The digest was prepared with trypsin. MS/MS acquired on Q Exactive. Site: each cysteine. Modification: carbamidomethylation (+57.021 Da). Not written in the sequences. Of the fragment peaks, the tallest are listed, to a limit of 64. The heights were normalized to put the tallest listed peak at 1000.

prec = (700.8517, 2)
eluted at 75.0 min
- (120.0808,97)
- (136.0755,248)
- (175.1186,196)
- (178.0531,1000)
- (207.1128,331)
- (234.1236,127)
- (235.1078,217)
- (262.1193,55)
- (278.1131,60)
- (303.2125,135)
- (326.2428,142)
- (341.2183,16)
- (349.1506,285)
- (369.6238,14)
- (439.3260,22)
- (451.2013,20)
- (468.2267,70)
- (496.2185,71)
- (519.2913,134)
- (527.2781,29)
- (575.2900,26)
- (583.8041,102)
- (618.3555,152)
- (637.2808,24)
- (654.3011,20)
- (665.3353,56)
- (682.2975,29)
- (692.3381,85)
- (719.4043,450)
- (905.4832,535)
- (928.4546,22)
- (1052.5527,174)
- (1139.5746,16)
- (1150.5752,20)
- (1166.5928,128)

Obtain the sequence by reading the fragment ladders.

Charge 2+ and m/z 700.8517 put the neutral mass of the precursor at 1399.689 Da.

In the y series, reading runs from the C-terminus and begins at water plus a proton (19.018):
y1 175.1186: +156.1008 = R
y2 303.2125: +128.0939 = K
y4 519.2913: +216.0788 = maybe D + T, or E + S; order not shown
y5 618.3555: +99.0642 = V
y6 719.4043: +101.0488 = T
y7 905.4832: +186.0789 = W
y8 1052.5527: +147.0695 = F
y9 1166.5928: +114.0401 = N
Last y -> MH+ (whole peptide): 234.10 = maybe A + Y, or F + S, or H + P; order not shown

b series, N-terminal residue first, counted from a proton (1.007):
b2 235.1078: +234.1005 = maybe A + Y, or F + S, or H + P; order not shown
b3 349.1506: +114.0428 = N
b4 496.2185: +147.0679 = F
b5 682.2975: +186.0790 = W

What the steps support is [gap 234.1005]NFWTV[gap 216.0788]KR; they leave the rest open.

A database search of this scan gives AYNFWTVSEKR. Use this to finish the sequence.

AY accounts for the 234.1005 gap (calc. 234.100).
SE accounts for the 216.0788 gap (calc. 216.075).
The peptide's calculated mass is 1399.688 Da.

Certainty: 99%
Peak annotations:
120.0808,imm(F)
136.0755,imm(Y)
175.1186,y1+
207.1128,a2+
234.1236,NF-CO internal
235.1078,b2+
262.1193,NF internal
278.1131,YN internal
303.2125,y2+
349.1506,b3+
468.2267,a4+
496.2185,b4+
519.2913,y4+
575.2900,y9-NH3++
583.8041,y9++
618.3555,y5+
654.3011,a5+
665.3353,y10++
682.2975,b5+
692.3381,parent-NH3++
719.4043,y6+
905.4832,y7+
1052.5527,y8+
1166.5928,y9+